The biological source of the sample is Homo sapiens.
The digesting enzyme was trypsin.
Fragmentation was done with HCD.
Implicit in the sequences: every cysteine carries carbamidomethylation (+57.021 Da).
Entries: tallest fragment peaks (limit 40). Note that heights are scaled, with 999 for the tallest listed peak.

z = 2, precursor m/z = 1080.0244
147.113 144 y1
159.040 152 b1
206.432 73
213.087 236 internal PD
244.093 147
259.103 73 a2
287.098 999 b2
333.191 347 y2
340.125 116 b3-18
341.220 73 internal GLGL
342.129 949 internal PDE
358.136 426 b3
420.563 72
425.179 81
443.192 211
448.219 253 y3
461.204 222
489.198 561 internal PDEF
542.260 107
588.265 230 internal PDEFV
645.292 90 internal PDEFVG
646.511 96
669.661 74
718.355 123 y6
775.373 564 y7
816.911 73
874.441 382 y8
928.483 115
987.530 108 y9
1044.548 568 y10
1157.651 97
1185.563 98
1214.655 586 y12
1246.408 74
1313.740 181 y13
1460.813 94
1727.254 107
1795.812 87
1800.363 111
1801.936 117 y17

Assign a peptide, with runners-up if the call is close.
[+43.0058]-DQAPDEFVGLGLVGGNVDWK - 99%

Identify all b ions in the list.
b1, b2 and b3.

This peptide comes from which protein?
Brefeldin A-inhibited guanine nucleotide-exchange protein 1 (ARFGEF1, Q9Y6D6), residues 1085 to 1104.

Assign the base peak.
Peak at m/z 287.098, assigned b2: the first 2 residues (DQ), charge 1+.